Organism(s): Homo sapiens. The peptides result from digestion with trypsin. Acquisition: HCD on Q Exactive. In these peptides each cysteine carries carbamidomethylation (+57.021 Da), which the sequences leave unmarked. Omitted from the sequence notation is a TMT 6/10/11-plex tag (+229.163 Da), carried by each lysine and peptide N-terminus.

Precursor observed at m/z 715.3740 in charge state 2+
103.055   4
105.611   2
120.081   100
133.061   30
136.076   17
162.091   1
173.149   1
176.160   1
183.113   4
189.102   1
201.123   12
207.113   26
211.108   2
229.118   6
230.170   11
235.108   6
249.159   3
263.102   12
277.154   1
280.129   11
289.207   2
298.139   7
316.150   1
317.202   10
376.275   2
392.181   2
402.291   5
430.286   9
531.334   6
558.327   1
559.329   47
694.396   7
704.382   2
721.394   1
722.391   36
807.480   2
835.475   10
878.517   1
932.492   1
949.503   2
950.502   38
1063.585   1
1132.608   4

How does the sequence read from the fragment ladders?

With m/z 715.3740 and charge 2+, the precursor has a neutral mass of 1428.733 Da.

b series (read from the N-terminus; start 1.007, a proton):
b1 317.202: +316.195 = S with the terminal +229.16
b2 430.286: +113.084 = L/I
b3 559.329: +129.043 = E
b4 722.391: +163.062 = Y
b5 835.475: +113.084 = L/I
b6 950.502: +115.027 = D
b7 1063.585: +113.083 = L/I
MH+ - H2O - last b ion: 348.15 = an unread stretch

Combined: SLEYLDL{348.15}. These steps give only the mass of each gap. L = Leu or Ile.

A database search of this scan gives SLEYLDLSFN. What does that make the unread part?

348.15: SFN, 348.143 by calculation
Calculated mass 1428.734 Da; observed 1428.733 Da.

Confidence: 99%
Annotated peaks: immonium F at 120.081, b3 at 559.329, b6 at 950.502, b4 at 722.391, y1 at 133.061, SF-CO internal at 207.113, immonium Y at 136.076, LS internal at 201.123, y2-NH3 at 263.102, cleaved tag at 230.170, y2 at 280.129, b1 at 317.202, b5 at 835.475, b2 at 430.286, DLS-H2O internal at 298.139, a4 at 694.396, LD internal at 229.118, a3 at 531.334, SF internal at 235.108, a2 at 402.291, b8-H2O at 1132.608, LS-H2O internal at 183.113, YL-CO internal at 249.159, a5 at 807.480, YLD internal at 392.181, a1 at 289.207, b4-H2O at 704.382, YL internal at 277.154, b7 at 1063.585, DLS internal at 316.150, b6-H2O at 932.492